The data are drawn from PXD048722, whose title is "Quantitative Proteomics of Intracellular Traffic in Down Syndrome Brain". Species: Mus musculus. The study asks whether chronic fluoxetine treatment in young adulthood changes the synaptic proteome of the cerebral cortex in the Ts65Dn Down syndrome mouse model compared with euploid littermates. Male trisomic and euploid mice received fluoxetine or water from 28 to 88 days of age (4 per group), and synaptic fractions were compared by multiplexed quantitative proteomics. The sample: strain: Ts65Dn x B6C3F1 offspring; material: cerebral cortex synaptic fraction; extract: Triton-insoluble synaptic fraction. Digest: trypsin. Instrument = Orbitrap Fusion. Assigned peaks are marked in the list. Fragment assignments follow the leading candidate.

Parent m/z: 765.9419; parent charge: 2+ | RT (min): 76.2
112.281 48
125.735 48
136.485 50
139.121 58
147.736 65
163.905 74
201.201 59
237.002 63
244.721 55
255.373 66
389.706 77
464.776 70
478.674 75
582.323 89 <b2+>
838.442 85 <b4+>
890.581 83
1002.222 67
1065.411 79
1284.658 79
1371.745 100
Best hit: [TMTpro]-YNQQLEK[TMTpro]
Certainty: probable
Formula: C56[13C]14H113N13[15N]4O20; Intensity explained: 13%; Cleavages seen: 2 of 6; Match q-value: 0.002; Neutral mass: 1529.869 Da